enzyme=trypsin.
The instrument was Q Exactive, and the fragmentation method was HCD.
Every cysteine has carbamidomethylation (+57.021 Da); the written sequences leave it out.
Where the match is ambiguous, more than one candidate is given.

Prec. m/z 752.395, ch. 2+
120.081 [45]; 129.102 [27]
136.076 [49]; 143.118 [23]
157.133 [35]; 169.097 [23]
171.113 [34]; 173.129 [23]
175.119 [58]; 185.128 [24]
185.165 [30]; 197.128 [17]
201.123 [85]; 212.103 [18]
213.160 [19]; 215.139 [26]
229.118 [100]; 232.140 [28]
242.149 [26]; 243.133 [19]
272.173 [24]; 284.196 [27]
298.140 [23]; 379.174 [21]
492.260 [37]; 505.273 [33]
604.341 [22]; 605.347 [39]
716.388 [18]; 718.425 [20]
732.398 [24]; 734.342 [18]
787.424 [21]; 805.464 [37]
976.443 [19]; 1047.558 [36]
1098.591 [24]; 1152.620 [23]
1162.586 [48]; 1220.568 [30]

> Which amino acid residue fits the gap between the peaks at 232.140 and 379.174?
It works out to 147.034, which fits methionine (M) with oxidation (residue mass 147.035).

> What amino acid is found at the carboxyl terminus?
That is arginine (R).

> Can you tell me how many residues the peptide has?
14 residues.

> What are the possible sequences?
DLLDGGQSLLLM(+15.99)GR
ID confidence: 99%
Not ruled out: nothing close

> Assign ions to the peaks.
{"y1": 175.12, "a2": 201.12, "b2": 229.12, "y2": 232.14, "y3": 379.17, "y4": 492.26, "y5": 605.35, "y6": 718.43, "y7": 805.46, "y10": 1047.56, "y11-CH4SO": 1098.59, "y11": 1162.59}

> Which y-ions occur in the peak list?
y1, y2, y3, y4, y5, y6, y7, y10 and y11.

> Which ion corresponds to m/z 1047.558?
The m/z 1047.558 peak is y10, meaning the last 10 residues (GGQSLLLMGR), charge 1+.

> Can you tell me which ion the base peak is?
The peak at m/z 229.118 comes from b2, that is, the first 2 residues (DL), charge 1+.

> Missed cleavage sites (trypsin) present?
No missed cleavages.